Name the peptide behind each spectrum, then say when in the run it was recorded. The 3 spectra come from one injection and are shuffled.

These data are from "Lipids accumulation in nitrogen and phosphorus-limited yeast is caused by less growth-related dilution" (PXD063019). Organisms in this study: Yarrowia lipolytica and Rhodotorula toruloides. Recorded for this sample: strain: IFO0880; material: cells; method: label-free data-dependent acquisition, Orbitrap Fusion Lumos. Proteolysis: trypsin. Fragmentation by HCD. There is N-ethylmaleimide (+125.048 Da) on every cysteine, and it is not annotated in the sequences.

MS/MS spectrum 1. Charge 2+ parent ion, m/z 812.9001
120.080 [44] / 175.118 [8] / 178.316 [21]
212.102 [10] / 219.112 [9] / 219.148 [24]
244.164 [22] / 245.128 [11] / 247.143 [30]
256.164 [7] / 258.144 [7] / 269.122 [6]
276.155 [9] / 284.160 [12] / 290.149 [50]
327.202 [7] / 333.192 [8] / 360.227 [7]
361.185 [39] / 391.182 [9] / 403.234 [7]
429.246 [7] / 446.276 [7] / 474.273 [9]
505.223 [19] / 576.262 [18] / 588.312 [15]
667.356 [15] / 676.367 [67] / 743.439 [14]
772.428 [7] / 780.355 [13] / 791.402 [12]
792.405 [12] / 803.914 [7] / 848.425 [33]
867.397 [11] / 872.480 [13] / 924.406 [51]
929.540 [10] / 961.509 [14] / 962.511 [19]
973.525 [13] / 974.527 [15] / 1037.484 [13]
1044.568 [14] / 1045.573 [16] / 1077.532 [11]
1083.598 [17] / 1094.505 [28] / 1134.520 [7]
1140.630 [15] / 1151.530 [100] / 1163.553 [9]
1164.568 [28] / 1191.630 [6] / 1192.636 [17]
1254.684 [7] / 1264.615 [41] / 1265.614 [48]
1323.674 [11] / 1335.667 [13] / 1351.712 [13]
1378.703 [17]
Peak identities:
| m/z | ion |
|---|---|
| 1151.530 | y12 |
| 924.406 | y9 |
| 290.149 | b3 |
| 1265.614 | y13 isotope |
| 120.080 | Imm-F |
| 1264.615 | y13 |
| 361.185 | b4 |
| 1094.505 | y11 |
| 505.223 | y4 |
| 576.262 | y5 |
| 588.312 | b7 |
| 780.355 | y7 |
| 1335.667 | y14 |
| 1037.484 | y10 |
| 276.155 | y2 |
| 219.112 | int. AF |
| 391.182 | y3 |
| 474.273 | b5 |
| 333.192 | a4 |
| 403.234 | int. AFAL |
| 1134.520 | y12-NH3 |
| 258.144 | y2-H2O |
| 446.276 | a5 |
ID: AAFALGGLGSGFANN[Deamidated]EK
Confidence: strong
tR = 71.9 min

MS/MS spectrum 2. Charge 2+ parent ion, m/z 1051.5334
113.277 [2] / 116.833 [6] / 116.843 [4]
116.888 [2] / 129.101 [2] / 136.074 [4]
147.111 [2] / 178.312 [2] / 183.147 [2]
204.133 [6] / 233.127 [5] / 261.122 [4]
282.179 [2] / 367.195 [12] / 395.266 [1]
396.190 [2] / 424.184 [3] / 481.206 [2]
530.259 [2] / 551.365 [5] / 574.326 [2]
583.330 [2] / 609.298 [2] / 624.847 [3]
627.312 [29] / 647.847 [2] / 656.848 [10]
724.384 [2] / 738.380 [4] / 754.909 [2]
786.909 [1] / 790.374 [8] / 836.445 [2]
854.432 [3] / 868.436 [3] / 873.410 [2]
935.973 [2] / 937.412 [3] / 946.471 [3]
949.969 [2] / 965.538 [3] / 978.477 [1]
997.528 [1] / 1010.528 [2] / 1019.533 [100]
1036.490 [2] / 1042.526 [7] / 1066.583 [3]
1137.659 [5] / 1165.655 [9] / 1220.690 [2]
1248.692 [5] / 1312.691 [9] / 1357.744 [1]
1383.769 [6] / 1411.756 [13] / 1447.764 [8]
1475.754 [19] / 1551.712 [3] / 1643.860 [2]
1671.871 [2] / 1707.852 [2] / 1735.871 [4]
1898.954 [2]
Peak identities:
| m/z | ion |
|---|---|
| 1019.533 | p-CH4SO++ |
| 627.312 | y5 |
| 1475.754 | b13 |
| 1411.756 | b13-CH4SO |
| 367.195 | y3 |
| 656.848 | b12++ |
| 1165.655 | b11 |
| 1312.691 | b12 |
| 790.374 | y6 |
| 1447.764 | a13 |
| 1042.526 | p-H2O++ |
| 204.133 | y2 |
| 1137.659 | a11 |
| 551.365 | b5 |
| 1248.692 | b12-CH4SO |
| 233.127 | int. YP-CO |
| 261.122 | int. YP |
| 1735.871 | b15 |
| 136.074 | Imm-Y |
| 738.380 | b13++ |
| 868.436 | b15++ |
| 965.538 | b9 |
| 424.184 | int. YPY |
| 1551.712 | y13 |
| 1066.583 | b10 |
| 937.412 | y7 |
| 946.471 | y16++ |
| 1671.871 | b15-CH4SO |
| 282.179 | b3 |
| 873.410 | y7-CH4SO |
| 183.147 | a2 |
| 949.969 | b16++ |
| 574.326 | b11-H2O++ |
| 147.111 | y1 |
| 1036.490 | y8 |
| 129.101 | y1-H2O |
| 647.847 | b12-H2O++ |
| 530.259 | y4 |
| 481.206 | int. PYYG |
| 583.330 | b11++ |
| 395.266 | b4 |
| 978.477 | b17++ |
| 786.909 | b14++ |
ID: PIAIRPTSETVM[Oxidation]YPYYGK
Confidence: very strong
tR = 72.8 min

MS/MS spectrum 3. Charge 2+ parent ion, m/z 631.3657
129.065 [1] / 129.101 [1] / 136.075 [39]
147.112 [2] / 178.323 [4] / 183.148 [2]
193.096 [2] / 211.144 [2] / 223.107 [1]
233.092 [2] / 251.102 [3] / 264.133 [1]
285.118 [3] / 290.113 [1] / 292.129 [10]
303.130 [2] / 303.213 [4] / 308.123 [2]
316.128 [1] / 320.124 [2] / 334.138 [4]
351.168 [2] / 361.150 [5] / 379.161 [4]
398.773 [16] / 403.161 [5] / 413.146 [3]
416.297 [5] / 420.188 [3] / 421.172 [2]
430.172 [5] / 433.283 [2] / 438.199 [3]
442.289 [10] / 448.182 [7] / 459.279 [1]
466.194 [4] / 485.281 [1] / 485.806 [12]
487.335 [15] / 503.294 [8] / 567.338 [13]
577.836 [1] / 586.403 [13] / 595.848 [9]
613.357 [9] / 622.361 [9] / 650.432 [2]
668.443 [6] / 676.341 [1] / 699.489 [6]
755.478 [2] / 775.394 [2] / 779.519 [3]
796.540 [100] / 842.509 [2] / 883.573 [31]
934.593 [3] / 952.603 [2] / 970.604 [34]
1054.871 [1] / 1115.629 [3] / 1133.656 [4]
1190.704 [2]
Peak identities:
| m/z | ion |
|---|---|
| 796.540 | y7 |
| 136.075 | Imm-Y |
| 970.604 | y9 |
| 883.573 | y8 |
| 398.773 | y7++ |
| 487.335 | y4 |
| 567.338 | y10++ |
| 586.403 | y5 |
| 485.806 | y9++ |
| 292.129 | b3 |
| 442.289 | y8++ |
| 622.361 | p-H2O++ |
| 595.848 | y11++ |
| 448.182 | b5-H2O |
| 699.489 | y6 |
| 416.297 | y3 |
| 361.150 | b4-H2O |
| 466.194 | b5 |
| 303.213 | y2 |
| 379.161 | b4 |
| 1133.656 | y10 |
| 438.199 | a5 |
| 1115.629 | b11 |
| 779.519 | y7-NH3 |
| 251.102 | int. YS |
| 183.148 | int. PI-CO |
| 233.092 | int. YS-H2O |
| 308.123 | int. GYS |
| 211.144 | int. PI |
| 147.112 | y1 |
| 775.394 | b8 |
| 351.168 | a4 |
| 650.432 | int. PIVALR |
| 433.283 | y8-H2O++ |
| 952.603 | y9-H2O |
| 129.101 | y1-H2O |
| 290.113 | int. GYS-H2O |
| 129.065 | b2 |
| 264.133 | a3 |
| 223.107 | int. YS-CO |
ID: AGYSSPIVALRK
Confidence: very strong
tR = 47.3 min